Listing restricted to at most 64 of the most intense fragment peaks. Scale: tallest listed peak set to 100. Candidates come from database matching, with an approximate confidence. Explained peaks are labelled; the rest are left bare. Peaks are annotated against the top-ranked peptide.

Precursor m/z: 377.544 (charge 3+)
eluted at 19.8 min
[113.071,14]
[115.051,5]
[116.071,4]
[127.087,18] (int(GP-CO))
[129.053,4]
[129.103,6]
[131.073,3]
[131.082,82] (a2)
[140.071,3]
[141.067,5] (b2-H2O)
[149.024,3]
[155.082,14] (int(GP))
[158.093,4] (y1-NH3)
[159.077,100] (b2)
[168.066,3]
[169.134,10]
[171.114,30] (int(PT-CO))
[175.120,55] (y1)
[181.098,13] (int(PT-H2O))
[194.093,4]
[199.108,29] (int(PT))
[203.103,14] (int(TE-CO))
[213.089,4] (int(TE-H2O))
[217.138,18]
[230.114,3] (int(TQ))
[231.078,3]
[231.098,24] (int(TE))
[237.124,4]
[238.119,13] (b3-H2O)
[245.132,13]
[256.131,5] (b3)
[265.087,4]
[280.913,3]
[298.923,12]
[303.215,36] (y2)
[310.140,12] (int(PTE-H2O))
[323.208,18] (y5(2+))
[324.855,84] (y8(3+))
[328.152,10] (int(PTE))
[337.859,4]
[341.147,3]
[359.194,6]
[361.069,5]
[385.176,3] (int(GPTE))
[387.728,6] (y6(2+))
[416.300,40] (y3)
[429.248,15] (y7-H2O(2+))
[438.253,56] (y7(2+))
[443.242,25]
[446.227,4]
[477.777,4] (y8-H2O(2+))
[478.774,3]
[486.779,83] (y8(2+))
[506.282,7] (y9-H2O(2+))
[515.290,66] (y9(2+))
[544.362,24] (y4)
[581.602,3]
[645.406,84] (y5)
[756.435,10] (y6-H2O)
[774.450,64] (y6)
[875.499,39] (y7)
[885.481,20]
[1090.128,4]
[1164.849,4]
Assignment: TGPTETQIKR
How sure: very high, 99%
Not ruled out: none
Chemical formula: C47H83N15O17 | Calculated mass: 1129.6091 Da | Matched intensity: 84% | Bond coverage: 9 of 9 | Protein's organism: Homo sapiens | Measured neutral mass: 1129.610 Da | Order taken from the database: none

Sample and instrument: The origin of the sample is Homo sapiens. Fragmentation technique: HCD.